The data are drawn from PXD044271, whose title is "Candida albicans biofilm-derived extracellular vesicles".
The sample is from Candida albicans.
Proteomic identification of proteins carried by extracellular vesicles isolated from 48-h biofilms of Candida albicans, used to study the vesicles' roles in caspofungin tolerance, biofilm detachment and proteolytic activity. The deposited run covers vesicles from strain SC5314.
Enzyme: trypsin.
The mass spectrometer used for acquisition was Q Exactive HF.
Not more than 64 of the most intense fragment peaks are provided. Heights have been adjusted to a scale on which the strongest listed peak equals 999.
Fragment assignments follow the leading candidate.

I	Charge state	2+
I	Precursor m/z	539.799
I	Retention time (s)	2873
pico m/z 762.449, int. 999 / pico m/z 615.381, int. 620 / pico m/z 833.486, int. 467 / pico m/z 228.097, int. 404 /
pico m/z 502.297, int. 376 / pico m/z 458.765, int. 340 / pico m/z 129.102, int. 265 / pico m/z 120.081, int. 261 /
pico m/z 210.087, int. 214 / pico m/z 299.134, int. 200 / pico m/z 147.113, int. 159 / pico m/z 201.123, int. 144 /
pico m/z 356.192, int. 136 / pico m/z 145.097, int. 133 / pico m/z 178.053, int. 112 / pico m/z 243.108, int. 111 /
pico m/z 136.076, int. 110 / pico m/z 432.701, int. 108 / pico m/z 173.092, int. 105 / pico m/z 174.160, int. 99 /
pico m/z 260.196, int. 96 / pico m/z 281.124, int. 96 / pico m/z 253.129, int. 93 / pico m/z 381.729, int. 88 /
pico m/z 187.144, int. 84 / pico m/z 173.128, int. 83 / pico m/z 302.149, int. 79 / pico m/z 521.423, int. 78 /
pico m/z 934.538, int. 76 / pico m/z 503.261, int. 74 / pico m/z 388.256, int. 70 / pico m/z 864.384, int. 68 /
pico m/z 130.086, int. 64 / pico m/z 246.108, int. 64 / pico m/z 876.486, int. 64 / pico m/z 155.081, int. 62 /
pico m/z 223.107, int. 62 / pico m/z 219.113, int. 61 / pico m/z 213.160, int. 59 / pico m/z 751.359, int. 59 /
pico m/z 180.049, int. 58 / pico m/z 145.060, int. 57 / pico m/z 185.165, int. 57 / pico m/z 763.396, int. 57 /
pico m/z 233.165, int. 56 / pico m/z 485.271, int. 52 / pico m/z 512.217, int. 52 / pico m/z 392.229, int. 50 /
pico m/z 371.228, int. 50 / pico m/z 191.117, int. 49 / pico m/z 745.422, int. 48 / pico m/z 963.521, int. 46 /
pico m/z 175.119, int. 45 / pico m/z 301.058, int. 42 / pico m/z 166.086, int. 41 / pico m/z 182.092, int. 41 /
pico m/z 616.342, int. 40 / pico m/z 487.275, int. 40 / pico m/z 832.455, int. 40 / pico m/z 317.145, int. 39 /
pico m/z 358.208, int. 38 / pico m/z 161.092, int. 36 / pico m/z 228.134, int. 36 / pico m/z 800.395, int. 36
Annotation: 120.081: immonium F, 129.102: y1-H2O, 130.086: y1-NH3, 145.060: b2, 145.097: TA-CO internal, 147.113: y1, 155.081: TA-H2O internal, 173.092: TA internal, 191.117: AF-CO internal, 219.113: AF internal, 228.097: b3-H2O, 228.134: LN internal, 243.108: NQ internal, 246.108: b3, 260.196: y2, 299.134: b4-H2O, 317.145: b4, 356.192: LNQ internal, 371.228: y3-NH3, 381.729: y6^2, 388.256: y3, 458.765: y8-H2O^2, 485.271: y4-NH3, 502.297: y4, 503.261: FLNQ internal, 615.381: y5, 745.422: y6-NH3, 762.449: y6, 833.486: y7, 934.538: y8
Proposed peptide: GSTAFLNQLK (prob. 99%)
Modifications: none
Chemical formula: C48H79N13O15
Calculated mass: 1077.5819 Da
Intensity explained: 70%
Cleavages seen: 8 of 9
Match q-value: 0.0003
Protein: Acyl-coenzyme A oxidase (POX1-3, Q5AJD9)
Species: Candida albicans
Measured neutral mass: 1077.583 Da
Stretches of unproven order: G1-S2